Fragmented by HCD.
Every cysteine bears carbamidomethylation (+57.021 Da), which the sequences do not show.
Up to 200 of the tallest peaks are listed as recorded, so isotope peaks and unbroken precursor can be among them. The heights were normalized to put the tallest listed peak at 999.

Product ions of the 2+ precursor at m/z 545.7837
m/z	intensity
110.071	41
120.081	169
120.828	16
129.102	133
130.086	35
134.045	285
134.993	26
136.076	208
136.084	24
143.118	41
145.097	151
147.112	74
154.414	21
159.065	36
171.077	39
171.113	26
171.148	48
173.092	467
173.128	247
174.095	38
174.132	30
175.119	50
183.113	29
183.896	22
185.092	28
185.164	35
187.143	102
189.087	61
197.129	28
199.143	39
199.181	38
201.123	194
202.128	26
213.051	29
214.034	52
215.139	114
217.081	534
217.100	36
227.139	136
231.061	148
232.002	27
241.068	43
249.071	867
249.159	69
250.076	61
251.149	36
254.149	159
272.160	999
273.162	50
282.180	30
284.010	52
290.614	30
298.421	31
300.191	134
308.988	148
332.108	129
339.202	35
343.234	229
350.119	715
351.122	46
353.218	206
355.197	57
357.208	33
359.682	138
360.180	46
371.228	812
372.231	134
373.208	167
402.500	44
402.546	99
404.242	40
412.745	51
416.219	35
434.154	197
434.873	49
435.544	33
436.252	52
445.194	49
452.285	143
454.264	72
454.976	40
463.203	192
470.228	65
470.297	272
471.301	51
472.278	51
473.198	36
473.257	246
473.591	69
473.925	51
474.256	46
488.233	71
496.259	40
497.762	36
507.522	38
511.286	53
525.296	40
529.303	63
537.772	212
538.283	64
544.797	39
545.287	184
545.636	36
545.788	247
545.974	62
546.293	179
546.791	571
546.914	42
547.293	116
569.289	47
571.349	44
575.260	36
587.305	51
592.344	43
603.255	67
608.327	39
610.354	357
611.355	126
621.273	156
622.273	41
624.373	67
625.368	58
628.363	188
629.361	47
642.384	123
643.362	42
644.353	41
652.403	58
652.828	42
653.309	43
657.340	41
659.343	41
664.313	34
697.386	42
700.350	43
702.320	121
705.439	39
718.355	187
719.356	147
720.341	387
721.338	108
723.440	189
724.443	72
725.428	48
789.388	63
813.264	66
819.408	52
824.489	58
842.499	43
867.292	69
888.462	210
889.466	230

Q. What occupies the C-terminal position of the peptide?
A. D (aspartate).

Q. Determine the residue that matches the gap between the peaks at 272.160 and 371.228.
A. Peak-to-peak difference 99.068; matches valine (V), residue mass 99.068.

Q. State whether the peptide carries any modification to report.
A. No reportable modification.

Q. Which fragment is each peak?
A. 134.05 [y1+], 249.07 [y2+], 350.12 [y3+], 463.20 [y4+], 621.27 [y6+], 720.34 [y7+], 819.41 [y8+], 173.09 [b2+], 272.16 [b3+], 371.23 [b4+], 470.30 [b5+], 628.36 [b7+], 842.50 [b9+], 231.06 [y2-H2O+], 332.11 [y3-H2O+], 445.19 [y4-H2O+], 603.26 [y6-H2O+], 254.15 [b3-H2O+], 353.22 [b4-H2O+], 452.29 [b5-H2O+], 610.35 [b7-H2O+], 723.44 [b8-H2O+], 824.49 [b9-H2O+], 145.10 [a2+], 343.23 [a4+], 545.79 [prec++], 143.12 [internal AV-CO], 171.11 [internal AV], 171.15 [internal VV-CO], 187.14 [internal TI-CO], 189.09 [internal TD-CO], 197.13 [internal TI-H2O], 199.14 [internal VV], 215.14 [internal TI], 217.08 [internal TD], 373.21 [internal GTIT], 174.10 [b2+ 13C], 250.08 [y2+ 13C], 273.16 [b3+ 13C], 351.12 [y3+ 13C], 372.23 [b4+ 13C], 471.30 [b5+ 13C], 546.29 [prec++ 13C], 611.36 [b7-H2O+ 13C], 622.27 [y6+ 13C], 629.36 [b7+ 13C], 721.34 [y7+ 13C], 724.44 [b8-H2O+ 13C]

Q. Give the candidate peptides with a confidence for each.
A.
  TAVVVGTITDD, probability 99%

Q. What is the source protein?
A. Large ribosomal subunit protein eL18 (RPL18, Q07020), residues 79 to 89.

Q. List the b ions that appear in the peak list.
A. b2, b3, b4, b5, b7 and b9.

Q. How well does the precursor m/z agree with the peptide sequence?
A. -2.3 ppm, based on a calculated m/z of 545.7850.